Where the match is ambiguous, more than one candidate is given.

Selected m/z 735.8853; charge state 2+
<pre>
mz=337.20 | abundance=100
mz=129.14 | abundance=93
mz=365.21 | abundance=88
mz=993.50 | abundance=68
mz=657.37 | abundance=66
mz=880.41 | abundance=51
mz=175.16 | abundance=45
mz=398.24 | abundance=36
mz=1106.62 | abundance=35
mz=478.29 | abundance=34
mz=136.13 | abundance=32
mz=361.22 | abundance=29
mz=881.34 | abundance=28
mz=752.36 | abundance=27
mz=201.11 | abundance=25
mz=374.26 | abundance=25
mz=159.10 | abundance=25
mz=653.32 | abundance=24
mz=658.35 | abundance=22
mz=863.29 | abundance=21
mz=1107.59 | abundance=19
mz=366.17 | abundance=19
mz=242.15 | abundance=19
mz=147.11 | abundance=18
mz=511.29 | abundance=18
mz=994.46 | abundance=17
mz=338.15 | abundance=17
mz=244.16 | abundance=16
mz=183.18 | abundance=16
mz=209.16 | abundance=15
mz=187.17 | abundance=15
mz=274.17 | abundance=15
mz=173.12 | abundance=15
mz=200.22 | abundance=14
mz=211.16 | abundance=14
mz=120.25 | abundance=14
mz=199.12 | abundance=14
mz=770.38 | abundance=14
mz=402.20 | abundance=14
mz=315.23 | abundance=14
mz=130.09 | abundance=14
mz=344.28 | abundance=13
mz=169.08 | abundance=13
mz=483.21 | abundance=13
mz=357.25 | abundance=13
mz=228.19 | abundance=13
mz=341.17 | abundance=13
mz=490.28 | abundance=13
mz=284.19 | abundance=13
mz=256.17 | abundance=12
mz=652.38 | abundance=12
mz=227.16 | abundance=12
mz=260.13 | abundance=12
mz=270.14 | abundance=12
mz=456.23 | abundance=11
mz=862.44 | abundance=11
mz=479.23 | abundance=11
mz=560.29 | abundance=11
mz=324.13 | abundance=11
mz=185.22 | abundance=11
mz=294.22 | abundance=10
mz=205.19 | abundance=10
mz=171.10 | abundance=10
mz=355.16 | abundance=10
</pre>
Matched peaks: 175.16 y1, 361.22 y3, 490.28 y4, 653.32 y5, 752.36 y6, 880.41 y7, 993.50 y8, 1106.62 y9, 209.16 b2, 365.21 b4, 478.29 b5, 862.44 y7-H2O, 337.20 a4, 136.13 Y immonium, 366.17 b4 iso1, 479.23 b5 iso1, 881.34 y7 iso1, 994.46 y8 iso1, 1107.59 y9 iso1
Best match: [Gln->pyro-Glu]-QPGVLIQVYEGER
Probability correct: 0.99
Lower-ranked matches: none
Molecular formula: C66H103N17O21; Precursor mass error: +3.1 ppm; Explained intensity: 45%; Bonds covered: 9 of 12; Observed mass: 1469.756 Da; Residues whose order the peaks leave open: Q1-P2, G3-V4, G11-E12

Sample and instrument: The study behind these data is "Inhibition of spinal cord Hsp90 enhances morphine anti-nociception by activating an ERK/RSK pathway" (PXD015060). The analysed material came from Mus musculus. Sample conditions: material: spinal cord lysate; extract: SDS-PAGE gel slice, in-gel trypsin digest. Mass spectrometer used: Orbitrap Fusion Lumos. MS2 resolution: low (0.5 m/z tolerance).